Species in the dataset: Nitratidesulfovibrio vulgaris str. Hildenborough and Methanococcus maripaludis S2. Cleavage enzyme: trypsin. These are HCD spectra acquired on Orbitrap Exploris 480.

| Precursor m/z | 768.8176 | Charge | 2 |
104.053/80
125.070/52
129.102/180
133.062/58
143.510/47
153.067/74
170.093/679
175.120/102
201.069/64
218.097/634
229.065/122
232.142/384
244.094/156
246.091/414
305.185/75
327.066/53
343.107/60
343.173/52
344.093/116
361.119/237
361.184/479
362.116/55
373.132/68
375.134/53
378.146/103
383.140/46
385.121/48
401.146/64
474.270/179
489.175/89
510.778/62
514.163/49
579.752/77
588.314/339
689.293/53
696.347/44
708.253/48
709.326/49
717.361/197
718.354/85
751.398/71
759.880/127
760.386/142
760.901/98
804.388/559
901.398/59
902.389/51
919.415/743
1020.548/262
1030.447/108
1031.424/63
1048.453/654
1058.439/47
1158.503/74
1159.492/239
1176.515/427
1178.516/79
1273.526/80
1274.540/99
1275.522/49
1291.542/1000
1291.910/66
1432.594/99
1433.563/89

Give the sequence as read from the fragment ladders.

The precursor ion (m/z 768.8176, charge 2+) has a neutral mass of 1535.621 Da.

y ions read from the C-terminal end; the starting point is water plus a proton (19.018):
y1 175.120: +156.102 = R
y2 232.142: +57.022 = G
y3 361.184: +129.042 = E
y4 474.270: +113.086 = L/I
y5 588.314: +114.044 = N
y6 717.361: +129.047 = E
y7 804.388: +87.027 = S
y8 919.415: +115.027 = D
y9 1048.453: +129.038 = E
y10 1176.515: +128.062 = Q
y11 1291.542: +115.027 = D
From: last y ion; to: whole peptide (MH+); difference: 245.09 = a mass that would fit M + N

b ladder, starting at 1.007 for a proton, read from the N-terminus:
b2 246.091: +245.084 = a mass that would fit M + N
b3 361.119: +115.028 = D
b4 489.175: +128.056 = Q

Putting the steps together: <245.084>DQEDSENLEGR. This is not a full sequence. Mass does not tell L from I, so L stands for either.

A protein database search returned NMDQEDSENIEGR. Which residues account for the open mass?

245.084: NM, 245.083 by calculation
Its calculated mass is 1535.616 Da, and the precursor gives 1535.621.

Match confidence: 99%
Fragment annotation: 1291.542 = y11, 919.415 = y8, 1048.453 = y9, 218.097 = a2, 804.388 = y7, 361.184 = y3, 1176.515 = y10, 246.091 = b2, 232.142 = y2, 588.314 = y5, 1159.492 = y10-NH3, 361.119 = b3, 717.361 = y6, 474.270 = y4, 244.094 = internal DQ, 229.065 = b2-NH3, 344.093 = b3-NH3, 1030.447 = y9-H2O, 175.120 = y1, 1274.540 = y11-H2O isotope, 489.175 = b4, 104.053 = imm M, 1273.526 = y11-H2O, 579.752 = y10-H2O 2+, 1158.503 = y10-H2O, 1031.424 = y9-NH3, 343.107 = b3-H2O, 901.398 = y8-H2O, 375.134 = internal MDQ, 343.173 = y3-H2O, 902.389 = y8-NH3